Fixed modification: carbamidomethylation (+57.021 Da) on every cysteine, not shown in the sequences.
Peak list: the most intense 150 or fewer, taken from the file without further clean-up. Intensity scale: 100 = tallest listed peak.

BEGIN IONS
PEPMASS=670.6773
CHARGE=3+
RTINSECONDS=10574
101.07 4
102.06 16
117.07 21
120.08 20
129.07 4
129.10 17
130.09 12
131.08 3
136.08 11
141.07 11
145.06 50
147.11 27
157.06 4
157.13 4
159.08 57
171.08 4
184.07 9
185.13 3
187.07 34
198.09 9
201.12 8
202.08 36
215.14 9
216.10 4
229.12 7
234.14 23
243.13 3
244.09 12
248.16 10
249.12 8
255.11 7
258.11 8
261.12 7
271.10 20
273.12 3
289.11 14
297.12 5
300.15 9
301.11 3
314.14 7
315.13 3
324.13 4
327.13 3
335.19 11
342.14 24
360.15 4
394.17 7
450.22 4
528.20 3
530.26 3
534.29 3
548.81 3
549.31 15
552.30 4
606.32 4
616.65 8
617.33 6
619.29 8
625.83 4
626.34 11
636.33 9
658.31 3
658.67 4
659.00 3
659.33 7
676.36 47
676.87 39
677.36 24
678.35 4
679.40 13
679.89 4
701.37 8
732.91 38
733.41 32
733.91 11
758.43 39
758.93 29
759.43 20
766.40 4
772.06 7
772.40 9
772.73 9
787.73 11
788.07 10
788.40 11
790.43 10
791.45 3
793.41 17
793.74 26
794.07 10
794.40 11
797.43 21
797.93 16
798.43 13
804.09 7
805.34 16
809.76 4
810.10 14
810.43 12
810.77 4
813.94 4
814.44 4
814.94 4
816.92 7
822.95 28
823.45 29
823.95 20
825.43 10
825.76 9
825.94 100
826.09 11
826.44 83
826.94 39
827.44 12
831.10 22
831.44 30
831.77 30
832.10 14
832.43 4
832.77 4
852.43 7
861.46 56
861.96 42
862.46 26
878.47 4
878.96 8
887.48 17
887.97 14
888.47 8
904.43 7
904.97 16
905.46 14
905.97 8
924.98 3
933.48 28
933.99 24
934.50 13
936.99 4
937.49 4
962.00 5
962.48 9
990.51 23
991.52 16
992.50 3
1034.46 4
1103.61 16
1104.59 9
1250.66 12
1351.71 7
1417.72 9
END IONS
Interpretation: SGGSAGEITFLEALARSESK [0.99]
Modifications: none; Calculated mass: 2009.0065 Da; Precursor mass error: +1.8 ppm; Explained intensity: 57%; Protein: Sentrin-specific protease 6 (SENP6, Q9GZR1); Residues whose order the peaks leave open: E12-A13, L14-A15, S17-E18
Assignments:
101.07: internal AG-CO
102.06: immonium E
117.07: a2
120.08: immonium F
129.07: internal AG
129.10: y1-H2O
130.09: y1-NH3
131.08: internal SA-CO
141.07: internal SA-H2O
145.06: b2
147.11: y1
157.13: internal AL-CO
159.08: internal SA
184.07: b3-H2O
185.13: internal AL
198.09: internal GSA-H2O
202.08: b3
215.14: internal IT
216.10: internal GSA
234.14: y2
243.13: internal EI
249.12: internal TF
258.11: internal AGE
261.12: a4
271.10: b4-H2O
273.12: internal GGSA
289.11: b4
342.14: b5-H2O
360.15: b5
450.22: y4
528.20: b7-H2O
552.30: y10++
606.32: y5
617.33: y11-NH3++
625.83: y11++
676.36: y12++
676.87: y12++ 13C
677.36: y12++ 13C2
732.91: y13++
733.41: y13++ 13C
733.91: y13++ 13C2
790.43: y7
797.43: y14++
797.93: y14++ 13C
798.43: y14++ 13C2
825.94: y15++
826.44: y15++ 13C
826.94: y15++ 13C2
827.44: y15++ 13C3
861.46: y16++
861.96: y16++ 13C
862.46: y16++ 13C2
904.97: y17++
933.48: y18++
933.99: y18++ 13C
962.00: y19++
990.51: y9
991.52: y9 13C
1103.61: y10
1250.66: y11
1351.71: y12
Probable co-eluting peptide: DALDRSM[Oxidation]VEEGTGLRLLEAAAQSTK (4+, m/z 670.09): b2 187.07, y2 248.16, b3 300.15, y3 335.19, y5 534.29, b6 658.31

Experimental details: The analysed material came from Homo sapiens. Sample conditions: material: colorectal tissue, microdissected cells (FFPE); clinical group: adenoma. The digestion used trypsin. Spectra were acquired by HCD fragmentation.